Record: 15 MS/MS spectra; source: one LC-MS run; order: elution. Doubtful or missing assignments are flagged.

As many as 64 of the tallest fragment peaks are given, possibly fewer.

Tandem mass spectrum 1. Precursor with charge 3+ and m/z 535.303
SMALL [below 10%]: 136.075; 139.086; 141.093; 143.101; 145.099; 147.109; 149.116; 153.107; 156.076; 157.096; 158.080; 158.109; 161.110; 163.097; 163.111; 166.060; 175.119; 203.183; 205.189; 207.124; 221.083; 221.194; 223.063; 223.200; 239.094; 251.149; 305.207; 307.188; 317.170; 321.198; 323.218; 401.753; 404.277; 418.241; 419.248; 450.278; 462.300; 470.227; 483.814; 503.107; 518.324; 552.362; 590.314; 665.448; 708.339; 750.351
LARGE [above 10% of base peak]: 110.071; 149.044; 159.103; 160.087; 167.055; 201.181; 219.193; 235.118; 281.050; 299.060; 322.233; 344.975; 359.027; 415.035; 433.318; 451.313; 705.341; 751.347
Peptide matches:
- [+304.2054]-GNNDPHLTK[+304.2054] (highly likely, 85%)
Ion assignments:
| m/z | ion |
|---|---|
| 110.071 | imm(H) |
| 705.341 | b(4) |
| 451.313 | y(1) |
| 552.362 | y(2) |
| 305.207 | intact tag |
| 665.448 | y(3) |
| 401.753 | y(4)^2 |
| 450.278 | y(5)^2 |
| 470.227 | b(6)^2 |
| 590.314 | b(3) |

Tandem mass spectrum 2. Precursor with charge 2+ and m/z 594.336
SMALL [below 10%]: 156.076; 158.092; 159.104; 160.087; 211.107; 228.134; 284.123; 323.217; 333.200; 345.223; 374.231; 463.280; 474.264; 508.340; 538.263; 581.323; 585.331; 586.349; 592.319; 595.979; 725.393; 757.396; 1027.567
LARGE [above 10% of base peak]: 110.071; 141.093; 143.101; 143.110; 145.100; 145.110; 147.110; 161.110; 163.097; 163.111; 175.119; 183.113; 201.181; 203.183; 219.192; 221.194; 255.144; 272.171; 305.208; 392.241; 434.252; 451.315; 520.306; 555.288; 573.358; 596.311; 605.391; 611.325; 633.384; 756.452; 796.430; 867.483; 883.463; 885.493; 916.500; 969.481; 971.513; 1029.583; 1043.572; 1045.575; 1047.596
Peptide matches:
- [+304.2054]-SAGLPGEPR (almost certain, 99%)
Ion assignments:
| m/z | ion |
|---|---|
| 272.171 | y(2) |
| 175.119 | y(1) |
| 633.384 | b(4) |
| 255.144 | y(2)-17 |
| 555.288 | y(5) |
| 520.306 | b(3) |
| 916.500 | b(7) |
| 392.241 | b(1) |
| 796.430 | y(8) |
| 605.391 | a(4) |
| 725.393 | y(7) |
| 538.263 | y(5)-17 |
| 585.331 | p-18^2 |
| 463.280 | b(2) |
| 284.123 | int PGE |
| 158.092 | y(1)-17 |

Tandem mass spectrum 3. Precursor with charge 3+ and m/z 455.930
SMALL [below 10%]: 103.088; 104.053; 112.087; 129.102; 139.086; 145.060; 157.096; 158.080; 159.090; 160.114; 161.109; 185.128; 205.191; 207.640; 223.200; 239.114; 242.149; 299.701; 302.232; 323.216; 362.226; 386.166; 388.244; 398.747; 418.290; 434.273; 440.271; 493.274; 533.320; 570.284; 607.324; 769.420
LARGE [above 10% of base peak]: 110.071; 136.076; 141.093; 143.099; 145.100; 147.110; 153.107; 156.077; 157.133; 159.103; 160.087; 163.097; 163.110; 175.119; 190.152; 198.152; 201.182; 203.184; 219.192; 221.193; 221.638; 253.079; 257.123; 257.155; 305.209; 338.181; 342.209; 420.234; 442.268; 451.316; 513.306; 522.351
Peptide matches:
- [+304.2054]-HAIGIALETH (almost certain, 99%)
Ion assignments:
| m/z | ion |
|---|---|
| 110.071 | imm(H) |
| 221.638 | b(1)^2 |
| 156.077 | y(1) |
| 257.155 | b(2)^2 |
| 342.209 | b(4)^2 |
| 305.209 | intact tag |
| 257.123 | y(2) |
| 442.268 | b(1) |
| 513.306 | b(2) |
| 239.114 | y(2)-18 |
| 570.284 | y(5) |
| 386.166 | y(3) |
| 434.273 | b(6)^2 |
| 398.747 | b(5)^2 |
| 242.149 | int AIG |

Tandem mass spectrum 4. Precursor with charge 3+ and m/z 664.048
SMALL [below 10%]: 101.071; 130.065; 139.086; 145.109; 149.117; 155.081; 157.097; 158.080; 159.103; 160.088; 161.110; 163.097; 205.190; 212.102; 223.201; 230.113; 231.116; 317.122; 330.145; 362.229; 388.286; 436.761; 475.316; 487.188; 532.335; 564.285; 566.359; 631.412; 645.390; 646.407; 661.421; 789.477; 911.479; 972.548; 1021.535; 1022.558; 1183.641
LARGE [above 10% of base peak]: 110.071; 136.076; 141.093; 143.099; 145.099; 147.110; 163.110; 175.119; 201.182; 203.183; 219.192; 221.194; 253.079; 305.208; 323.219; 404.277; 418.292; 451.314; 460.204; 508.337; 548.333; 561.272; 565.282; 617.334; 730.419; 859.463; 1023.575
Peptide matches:
- K[+304.2054]DLQTQLEISNIQR (highly likely, 85%)
Ion assignments:
| m/z | ion |
|---|---|
| 175.119 | y(1) |
| 548.333 | b(2) |
| 859.463 | y(7) |
| 617.334 | y(5) |
| 730.419 | y(6) |
| 101.071 | imm(Q) |
| 972.548 | y(8) |
| 661.421 | b(3) |
| 789.477 | b(4) |
| 1183.641 | y(10)-18 |
| 436.761 | b(5)-18^2 |

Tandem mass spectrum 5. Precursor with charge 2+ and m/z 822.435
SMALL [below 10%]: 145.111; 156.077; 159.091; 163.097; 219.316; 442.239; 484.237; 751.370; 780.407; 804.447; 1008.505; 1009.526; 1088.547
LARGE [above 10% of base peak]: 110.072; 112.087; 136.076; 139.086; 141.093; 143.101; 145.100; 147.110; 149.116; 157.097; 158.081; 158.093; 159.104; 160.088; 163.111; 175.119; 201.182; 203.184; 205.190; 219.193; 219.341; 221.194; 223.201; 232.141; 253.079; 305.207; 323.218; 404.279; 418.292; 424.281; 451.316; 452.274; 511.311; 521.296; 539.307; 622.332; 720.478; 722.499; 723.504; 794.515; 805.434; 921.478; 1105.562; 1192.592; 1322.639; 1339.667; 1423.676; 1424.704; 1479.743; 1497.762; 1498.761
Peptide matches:
- [+304.2054]-FSPSGLEYNIGR (almost certain, 99%)
Ion assignments:
| m/z | ion |
|---|---|
| 1105.562 | y(10) |
| 452.274 | b(1) |
| 175.119 | y(1) |
| 1192.592 | y(11) |
| 539.307 | b(2) |
| 622.332 | y(5) |
| 424.281 | a(1) |
| 521.296 | b(2)-18 |
| 136.076 | imm(Y) |
| 511.311 | a(2) |
| 921.478 | y(8) |
| 112.087 | imm(R-17) |
| 232.141 | y(2) |
| 158.093 | y(1)-17 |
| 1008.505 | y(9) |
| 1088.547 | y(10)-17 |
| 780.407 | b(5) |
| 751.370 | y(6) |
| 442.239 | y(4)-17 |
| 484.237 | int PSGLE |

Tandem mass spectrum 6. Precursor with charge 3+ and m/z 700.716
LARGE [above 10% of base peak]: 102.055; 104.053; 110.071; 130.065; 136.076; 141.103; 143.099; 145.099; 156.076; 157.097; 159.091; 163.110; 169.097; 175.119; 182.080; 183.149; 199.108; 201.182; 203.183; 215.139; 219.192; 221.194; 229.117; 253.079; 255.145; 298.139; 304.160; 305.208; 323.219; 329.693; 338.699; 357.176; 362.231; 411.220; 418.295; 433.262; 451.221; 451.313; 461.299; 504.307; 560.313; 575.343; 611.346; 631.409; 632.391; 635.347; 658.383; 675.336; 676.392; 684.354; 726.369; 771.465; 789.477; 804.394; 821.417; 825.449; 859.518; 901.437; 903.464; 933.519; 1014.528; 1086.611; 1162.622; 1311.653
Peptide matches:
- [+304.2054]-GVNTLPAELPEDLQGSR (almost certain, 99%)
Ion assignments:
| m/z | ion |
|---|---|
| 901.437 | y(8) |
| 298.139 | int PAE |
| 789.477 | b(5) |
| 676.392 | b(4) |
| 1311.653 | y(12) |
| 560.313 | y(5) |
| 658.383 | b(4)-18 |
| 175.119 | y(1) |
| 575.343 | b(3) |
| 461.299 | b(2) |
| 675.336 | y(6) |
| 451.221 | y(8)^2 |
| 362.231 | b(1) |
| 411.220 | int LPAE |
| 804.394 | y(7) |
| 1086.611 | b(8) |
| 357.176 | int DLQ |
| 771.465 | b(5)-18 |
| 102.055 | imm(E) |
| 1014.528 | y(9) |

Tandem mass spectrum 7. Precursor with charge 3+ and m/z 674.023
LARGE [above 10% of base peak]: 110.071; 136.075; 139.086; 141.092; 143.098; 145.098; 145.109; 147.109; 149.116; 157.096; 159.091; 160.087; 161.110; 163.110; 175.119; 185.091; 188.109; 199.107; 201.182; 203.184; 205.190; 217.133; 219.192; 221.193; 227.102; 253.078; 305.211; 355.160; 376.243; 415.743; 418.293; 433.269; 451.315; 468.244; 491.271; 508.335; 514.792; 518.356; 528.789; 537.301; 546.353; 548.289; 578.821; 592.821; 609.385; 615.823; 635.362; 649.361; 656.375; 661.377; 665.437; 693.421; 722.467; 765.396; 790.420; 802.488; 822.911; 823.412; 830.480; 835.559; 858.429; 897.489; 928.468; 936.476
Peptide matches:
- [+304.2054]-AN[+0.9840]GIEMWTRPISPSR (more likely than not, 75%)
Ion assignments:
| m/z | ion |
|---|---|
| 765.396 | y(13)^2 |
| 175.119 | y(1) |
| 656.375 | y(6) |
| 491.271 | b(2) |
| 305.211 | intact tag |
| 159.091 | imm(W) |
| 790.420 | b(5) |
| 615.823 | y(10)^2 |
| 376.243 | b(1) |
| 823.412 | y(14)^2 isotope |
| 548.289 | b(3) |
| 822.911 | y(14)^2 |
| 661.377 | b(4) |

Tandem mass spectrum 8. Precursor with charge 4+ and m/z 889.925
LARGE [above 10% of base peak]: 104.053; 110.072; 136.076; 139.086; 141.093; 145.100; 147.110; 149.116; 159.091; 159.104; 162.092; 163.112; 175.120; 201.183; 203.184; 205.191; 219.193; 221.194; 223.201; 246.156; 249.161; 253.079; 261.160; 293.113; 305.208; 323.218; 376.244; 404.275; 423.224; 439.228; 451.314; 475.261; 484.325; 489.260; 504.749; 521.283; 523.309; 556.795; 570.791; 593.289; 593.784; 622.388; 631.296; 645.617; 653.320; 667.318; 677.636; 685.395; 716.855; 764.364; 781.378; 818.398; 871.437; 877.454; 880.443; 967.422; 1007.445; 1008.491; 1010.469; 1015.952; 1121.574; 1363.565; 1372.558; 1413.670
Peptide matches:
- [+304.2054]-TDGGELMLYELPPVEVHSC[+57.0215]DQNHPC[+57.0215]QAR (highly likely, 90%)
Ion assignments:
| m/z | ion |
|---|---|
| 136.076 | imm(Y) |
| 1015.952 | y(17)^2 |
| 1008.491 | b(7) |
| 877.454 | b(6) |
| 110.072 | imm(H) |
| 677.636 | y(17)^3 |
| 631.296 | y(5) |
| 1121.574 | b(8) |
| 764.364 | b(5) |
| 175.120 | y(1) |
| 293.113 | int YE |
| 104.053 | imm(M) |
| 1010.469 | y(8) |
| 967.422 | y(16)^2 |
| 423.224 | int PPVE |
| 246.156 | y(2) |
| 1007.445 | y(17)-17^2 |
| 521.283 | b(2) |
| 1413.670 | b(10) |
| 1372.558 | y(11) |

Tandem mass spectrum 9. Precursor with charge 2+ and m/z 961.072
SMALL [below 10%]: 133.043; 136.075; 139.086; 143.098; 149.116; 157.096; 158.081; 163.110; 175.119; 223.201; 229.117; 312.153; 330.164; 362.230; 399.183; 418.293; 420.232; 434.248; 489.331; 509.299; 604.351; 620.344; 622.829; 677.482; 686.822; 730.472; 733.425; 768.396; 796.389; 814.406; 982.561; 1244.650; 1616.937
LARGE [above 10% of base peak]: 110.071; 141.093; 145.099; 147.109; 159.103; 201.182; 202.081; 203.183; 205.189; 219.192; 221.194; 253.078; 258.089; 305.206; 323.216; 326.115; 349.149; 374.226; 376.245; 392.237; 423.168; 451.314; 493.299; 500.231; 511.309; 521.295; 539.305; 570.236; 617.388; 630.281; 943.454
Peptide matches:
- [+304.2054]-ALQLHDFDLIK[+304.2054] (more likely than not, 80%)
Ion assignments:
| m/z | ion |
|---|---|
| 376.245 | b(1) |
| 451.314 | y(1) |
| 617.388 | b(3) |
| 110.071 | imm(H) |
| 489.331 | b(2) |
| 622.829 | b(8)^2 |
| 730.472 | b(4) |
| 1244.650 | b(8) |
| 677.482 | y(3) |
| 982.561 | b(6) |

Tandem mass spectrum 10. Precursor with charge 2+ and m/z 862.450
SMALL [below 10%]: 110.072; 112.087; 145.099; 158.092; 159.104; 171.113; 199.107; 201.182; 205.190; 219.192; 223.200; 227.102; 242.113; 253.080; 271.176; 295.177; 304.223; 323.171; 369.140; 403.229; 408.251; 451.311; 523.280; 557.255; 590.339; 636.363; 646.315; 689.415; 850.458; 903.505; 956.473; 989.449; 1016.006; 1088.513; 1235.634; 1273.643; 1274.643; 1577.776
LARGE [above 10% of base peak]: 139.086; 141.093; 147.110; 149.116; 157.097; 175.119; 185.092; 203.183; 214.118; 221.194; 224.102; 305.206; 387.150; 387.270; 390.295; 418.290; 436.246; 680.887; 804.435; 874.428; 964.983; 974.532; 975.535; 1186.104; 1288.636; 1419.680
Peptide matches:
- [+304.2054]-MSLVDVENEIDR (almost certain, 99%)
Ion assignments:
| m/z | ion |
|---|---|
| 175.119 | y(1) |
| 436.246 | b(1) |
| 874.428 | y(7) |
| 1288.636 | y(11) |
| 850.458 | b(5) |
| 523.280 | b(2) |
| 646.315 | y(5) |
| 158.092 | y(1)-17 |
| 989.449 | y(8) |
| 403.229 | y(3) |
| 636.363 | b(3) |
| 1088.513 | y(9) |
| 112.087 | imm(R-17) |
| 408.251 | a(1) |

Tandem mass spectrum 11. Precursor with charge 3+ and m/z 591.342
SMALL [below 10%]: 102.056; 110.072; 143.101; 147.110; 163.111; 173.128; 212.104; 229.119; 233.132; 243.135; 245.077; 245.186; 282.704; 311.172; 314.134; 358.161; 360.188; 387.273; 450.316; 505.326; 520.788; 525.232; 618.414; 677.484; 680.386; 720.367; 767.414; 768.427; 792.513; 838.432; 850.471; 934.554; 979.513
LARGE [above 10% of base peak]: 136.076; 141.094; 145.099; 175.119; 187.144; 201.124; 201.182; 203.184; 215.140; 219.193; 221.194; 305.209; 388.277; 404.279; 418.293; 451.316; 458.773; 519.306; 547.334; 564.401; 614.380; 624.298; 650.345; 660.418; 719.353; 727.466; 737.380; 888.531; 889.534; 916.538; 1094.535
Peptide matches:
- [+304.2054]-VDMSLEDIIK[+304.2054] as its M+1 isotope (almost certain, 99%)
Ion assignments:
| m/z | ion |
|---|---|
| 451.316 | y(1) |
| 564.401 | y(2) |
| 1094.535 | b(7) |
| 519.306 | b(2) |
| 404.279 | b(1) |
| 737.380 | b(4) |
| 305.209 | intact tag |
| 650.345 | b(3) |
| 850.471 | b(5) |
| 102.056 | imm(E) |
| 358.161 | int LED |
| 792.513 | y(4) |
| 282.704 | y(2)^2 |
| 677.484 | y(3) |
| 979.513 | b(6) |

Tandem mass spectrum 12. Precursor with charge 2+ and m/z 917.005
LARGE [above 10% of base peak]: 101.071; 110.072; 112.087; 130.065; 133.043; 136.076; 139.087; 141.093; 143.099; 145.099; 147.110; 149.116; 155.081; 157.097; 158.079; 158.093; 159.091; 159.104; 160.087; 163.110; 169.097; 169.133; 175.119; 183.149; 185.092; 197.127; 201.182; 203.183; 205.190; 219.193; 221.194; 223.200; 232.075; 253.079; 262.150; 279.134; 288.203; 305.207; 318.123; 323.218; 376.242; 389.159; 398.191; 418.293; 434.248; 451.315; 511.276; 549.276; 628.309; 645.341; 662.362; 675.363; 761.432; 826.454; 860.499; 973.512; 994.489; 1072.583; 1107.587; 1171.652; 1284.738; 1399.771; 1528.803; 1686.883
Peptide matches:
- [+304.2054]-EDLVVSLQPMEIR (almost certain, 99%)
Ion assignments:
| m/z | ion |
|---|---|
| 175.119 | y(1) |
| 549.276 | b(2) |
| 434.248 | b(1) |
| 288.203 | y(2) |
| 761.432 | b(4) |
| 662.362 | b(3) |
| 1528.803 | b(11)-17 |
| 1072.583 | y(9) |
| 973.512 | y(8) |
| 1284.738 | y(11) |
| 645.341 | y(5) |
| 1399.771 | y(12) |
| 860.499 | b(5) |
| 101.071 | imm(Q) |
| 1171.652 | y(10) |
| 628.309 | y(5)-17 |
| 158.093 | y(1)-17 |
| 112.087 | imm(R-17) |

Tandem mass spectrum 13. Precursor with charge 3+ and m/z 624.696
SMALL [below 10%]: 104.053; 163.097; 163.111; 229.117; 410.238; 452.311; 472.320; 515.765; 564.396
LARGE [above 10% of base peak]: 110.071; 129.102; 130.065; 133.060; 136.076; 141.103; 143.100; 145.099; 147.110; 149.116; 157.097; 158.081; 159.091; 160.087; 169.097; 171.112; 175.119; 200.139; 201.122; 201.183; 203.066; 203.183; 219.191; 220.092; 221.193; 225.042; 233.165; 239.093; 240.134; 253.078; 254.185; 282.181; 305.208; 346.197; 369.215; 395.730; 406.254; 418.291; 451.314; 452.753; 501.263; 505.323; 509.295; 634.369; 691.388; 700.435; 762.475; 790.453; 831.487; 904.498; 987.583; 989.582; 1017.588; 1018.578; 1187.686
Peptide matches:
- [+304.2054]-TVEGVNIIGLAPAISN (almost certain, 99%)
Ion assignments:
| m/z | ion |
|---|---|
| 904.498 | b(6) |
| 133.060 | y(1) |
| 220.092 | y(2) |
| 691.388 | b(4) |
| 203.066 | y(2)-17 |
| 1017.588 | b(7) |
| 790.453 | b(5) |
| 501.263 | y(5) |
| 282.181 | int LAP |
| 634.369 | b(3) |
| 1187.686 | b(9) |
| 505.323 | b(2) |
| 305.208 | intact tag |
| 406.254 | b(1) |
| 240.134 | int APA |
| 989.582 | a(7) |

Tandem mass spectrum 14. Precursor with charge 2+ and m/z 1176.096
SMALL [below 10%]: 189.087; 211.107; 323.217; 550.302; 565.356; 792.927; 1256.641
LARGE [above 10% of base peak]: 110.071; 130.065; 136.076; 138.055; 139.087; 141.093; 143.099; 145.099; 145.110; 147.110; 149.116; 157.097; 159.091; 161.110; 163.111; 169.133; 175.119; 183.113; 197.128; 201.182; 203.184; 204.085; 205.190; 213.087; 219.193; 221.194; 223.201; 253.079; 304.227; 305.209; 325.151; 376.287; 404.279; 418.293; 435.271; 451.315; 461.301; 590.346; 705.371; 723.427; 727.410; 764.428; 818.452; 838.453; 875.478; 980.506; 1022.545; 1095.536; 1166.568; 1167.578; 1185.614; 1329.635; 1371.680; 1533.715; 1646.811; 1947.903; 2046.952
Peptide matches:
- [+304.2054]-VGEDLGFYAN[+0.9840]TDTIDFIR (almost certain, 99%)
Ion assignments:
| m/z | ion |
|---|---|
| 404.279 | b(1) |
| 980.506 | y(8) |
| 435.271 | y(3) |
| 705.371 | b(4) |
| 136.076 | imm(Y) |
| 764.428 | y(6) |
| 175.119 | y(1) |
| 1095.536 | y(9) |
| 590.346 | b(3) |
| 818.452 | b(5) |
| 875.478 | b(6) |
| 376.287 | a(1) |
| 1022.545 | b(7) |
| 461.301 | b(2) |
| 1167.578 | p-17^2 |
| 1947.903 | y(17) |
| 1371.680 | b(10) |
| 1329.635 | y(11) |
| 1166.568 | y(10) |
| 1185.614 | b(8) |
| 1646.811 | y(14) |
| 2046.952 | b(16)-17 |
| 1533.715 | y(13) |
| 1256.641 | b(9) |
| 550.302 | y(4) |

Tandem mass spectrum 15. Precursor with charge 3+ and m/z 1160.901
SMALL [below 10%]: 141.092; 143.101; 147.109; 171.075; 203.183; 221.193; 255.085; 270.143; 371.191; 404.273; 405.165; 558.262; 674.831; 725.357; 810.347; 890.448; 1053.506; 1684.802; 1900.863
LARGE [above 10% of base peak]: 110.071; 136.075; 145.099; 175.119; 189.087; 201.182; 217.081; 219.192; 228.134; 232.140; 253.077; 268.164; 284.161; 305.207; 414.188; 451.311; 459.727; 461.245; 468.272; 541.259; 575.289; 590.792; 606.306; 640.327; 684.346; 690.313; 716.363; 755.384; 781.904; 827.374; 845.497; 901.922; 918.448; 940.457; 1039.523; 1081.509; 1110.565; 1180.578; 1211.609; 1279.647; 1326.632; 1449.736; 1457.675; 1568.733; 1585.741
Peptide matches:
- [+304.2054]-YTDAYYVVSTLSEVQMDTAVIHDNTQGR (almost certain, 99%)
Ion assignments:
| m/z | ion |
|---|---|
| 1081.509 | b(6) |
| 918.448 | b(5) |
| 136.075 | imm(Y) |
| 1180.578 | b(7) |
| 827.374 | y(7) |
| 575.289 | y(5) |
| 940.457 | y(8) |
| 684.346 | b(3) |
| 1279.647 | b(8) |
| 755.384 | b(4) |
| 690.313 | y(6) |
| 1039.523 | y(9) |
| 1326.632 | y(12) |
| 1211.609 | y(11) |
| 468.272 | b(1) |
| 1457.675 | y(13) |
| 1585.741 | y(14) |
| 414.188 | y(7)^2 |
| 1110.565 | y(10) |
| 110.071 | imm(H) |
| 217.081 | int TD |
| 232.140 | y(2) |
| 228.134 | int VQ |
| 606.306 | y(11)^2 |
| 175.119 | y(1) |
| 189.087 | int ST |
| 461.245 | y(4) |
| 890.448 | a(5) |
| 1900.863 | y(17) |
| 1684.802 | y(15) |
| 810.347 | y(7)-17 |
| 558.262 | y(5)-17 |
| 171.075 | int ST-18 |

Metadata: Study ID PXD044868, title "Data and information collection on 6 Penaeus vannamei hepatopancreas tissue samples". The sample was prepared from Penaeus vannamei. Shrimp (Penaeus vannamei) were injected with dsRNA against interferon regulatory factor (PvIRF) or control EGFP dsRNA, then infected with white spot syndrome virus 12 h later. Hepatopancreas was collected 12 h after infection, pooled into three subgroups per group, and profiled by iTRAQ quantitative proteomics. Sample details: material: hepatopancreas; treatment: white spot syndrome virus infection; time: 12 h post infection. The proteins underwent trypsin digestion. Mass spectrometer used: Q Exactive HF.